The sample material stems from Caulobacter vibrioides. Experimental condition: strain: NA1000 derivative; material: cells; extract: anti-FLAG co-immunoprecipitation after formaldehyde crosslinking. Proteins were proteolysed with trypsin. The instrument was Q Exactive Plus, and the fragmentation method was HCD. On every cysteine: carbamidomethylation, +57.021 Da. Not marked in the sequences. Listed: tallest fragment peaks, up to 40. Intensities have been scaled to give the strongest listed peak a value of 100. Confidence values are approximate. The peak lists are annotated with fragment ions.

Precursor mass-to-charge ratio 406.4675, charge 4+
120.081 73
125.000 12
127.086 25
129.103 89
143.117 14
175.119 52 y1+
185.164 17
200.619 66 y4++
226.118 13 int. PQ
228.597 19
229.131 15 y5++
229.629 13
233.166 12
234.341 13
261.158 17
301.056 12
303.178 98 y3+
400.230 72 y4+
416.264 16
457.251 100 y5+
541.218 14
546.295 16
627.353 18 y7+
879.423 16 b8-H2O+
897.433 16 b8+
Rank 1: EKPQEGEVVAVGPGAR
Match confidence: probable, 90%
Modifications: none | Formula: C69H115N21O24 | Calculated monoisotopic mass: 1621.8424 Da | Mass error: -0.9 ppm | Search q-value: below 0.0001 | From protein: Co-chaperonin GroES (groES, B8H164) | Position in protein: 33-48 | Precursor neutral mass: 1621.841 Da | Order taken from the database: E1-V8, A10-V11, G14-A15